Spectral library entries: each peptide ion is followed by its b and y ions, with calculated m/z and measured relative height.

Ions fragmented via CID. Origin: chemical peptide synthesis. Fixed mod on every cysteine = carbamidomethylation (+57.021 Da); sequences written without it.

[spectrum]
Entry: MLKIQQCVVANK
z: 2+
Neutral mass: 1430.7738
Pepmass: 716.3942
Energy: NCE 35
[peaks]
[245.132:3] = b2
[261.156:9] = y2
[332.193:23] = y3
[373.227:9] = b3
[431.261:17] = y4
[451.733:1] = b7²⁺
[486.311:41] = b4
[501.267:3] = b8²⁺
[530.284:9] = y9²⁺
[530.330:9] = y5
[550.801:2] = b9²⁺
[586.320:5] = b10²⁺
[594.332:100] = y10²⁺
[614.369:13] = b5
[643.341:3] = b11²⁺
[650.874:18] = y11²⁺
[690.360:22] = y6
[742.428:8] = b6
[818.419:27] = y7
[902.459:4] = b7
[946.477:71] = y8
[1001.527:20] = b8
[1059.562:74] = y9
[1100.595:38] = b9
[1171.633:22] = b10
[1187.656:13] = y10
[1285.676:10] = b11
[1300.741:1] = y11

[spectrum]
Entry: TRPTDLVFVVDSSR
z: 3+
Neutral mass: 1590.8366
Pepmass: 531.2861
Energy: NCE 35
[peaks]
[175.095:3] = y3²⁺
[175.119:3] = y1
[178.108:1] = b3²⁺
[228.632:1] = b4²⁺
[232.609:1] = y4²⁺
[258.156:2] = b2
[262.151:8] = y2
[282.143:3] = y5²⁺
[286.145:1] = b5²⁺
[331.677:12] = y6²⁺
[342.687:4] = b6²⁺
[349.183:17] = y3
[355.209:1] = b3
[405.211:76] = y7²⁺
[454.745:4] = y8²⁺
[464.210:63] = y4
[465.756:96] = b8²⁺
[511.287:3] = y9²⁺
[563.278:100] = y5
[564.824:82] = b10²⁺
[571.283:2] = b5
[619.325:1] = y11²⁺
[622.338:22] = b11²⁺
[662.347:34] = y6
[665.854:19] = b12²⁺
[667.851:3] = y12²⁺
[684.367:18] = b6
[709.370:8] = b13²⁺
[745.902:1] = y13²⁺
[783.436:51] = b7
[809.415:30] = y7
[908.484:1] = y8
[930.504:22] = b8
[1021.568:1] = y9
[1029.573:5] = b9
[1128.641:1] = b10
[1330.700:1] = b12

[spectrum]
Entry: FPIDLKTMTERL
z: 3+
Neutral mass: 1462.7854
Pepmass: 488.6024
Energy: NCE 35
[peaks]
[209.126:1] = y3²⁺
[245.128:12] = b2
[288.203:3] = y2
[325.171:1] = y5²⁺
[358.213:24] = b3
[408.237:7] = b7²⁺
[417.246:8] = y3
[439.742:100] = y7²⁺
[473.239:25] = b4
[496.284:11] = y8²⁺
[518.293:9] = y4
[524.281:1] = b9²⁺
[553.797:19] = y9²⁺
[586.324:3] = b5
[588.802:2] = b10²⁺
[610.339:67] = y10²⁺
[649.334:6] = y5
[658.866:44] = y11²⁺
[666.853:24] = b11²⁺
[714.419:8] = b6
[750.381:12] = y6
[815.466:1] = b7
[878.476:2] = y7
[991.560:1] = y8
[1106.587:1] = y9

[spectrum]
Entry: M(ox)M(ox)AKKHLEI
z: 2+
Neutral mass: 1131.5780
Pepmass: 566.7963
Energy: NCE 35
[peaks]
[256.147:1] = y4²⁺
[261.145:4] = y2
[295.078:8] = b2
[320.195:1] = y5²⁺
[366.115:5] = b3
[374.229:5] = y3
[380.186:3] = b6²⁺
[384.242:1] = y6²⁺
[419.761:3] = y7²⁺
[436.728:34] = b7²⁺
[493.279:8] = y8²⁺
[494.210:14] = b4
[501.249:100] = b8²⁺
[511.287:24] = y4
[622.305:17] = b5
[639.382:10] = y5
[759.364:2] = b6
[767.477:6] = y6
[838.515:11] = y7
[872.448:12] = b7
[985.550:1] = y8
[1001.491:1] = b8

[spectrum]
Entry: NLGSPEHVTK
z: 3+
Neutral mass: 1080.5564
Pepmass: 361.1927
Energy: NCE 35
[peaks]
[147.113:1] = y1
[174.118:1] = y3²⁺
[228.134:16] = b2
[242.648:1] = y4²⁺
[248.160:1] = y2
[285.156:1] = b3
[307.169:1] = y5²⁺
[347.229:1] = y3
[355.695:1] = y6²⁺
[368.175:1] = b7²⁺
[372.188:1] = b4
[399.211:3] = y7²⁺
[427.722:100] = y8²⁺
[468.233:1] = b9²⁺
[469.241:1] = b5
[484.264:7] = y9²⁺
[484.288:7] = y4
[598.283:1] = b6
[613.330:1] = y5
[710.383:1] = y6
[735.342:1] = b7
[797.415:1] = y7
[834.410:1] = b8
[854.437:1] = y8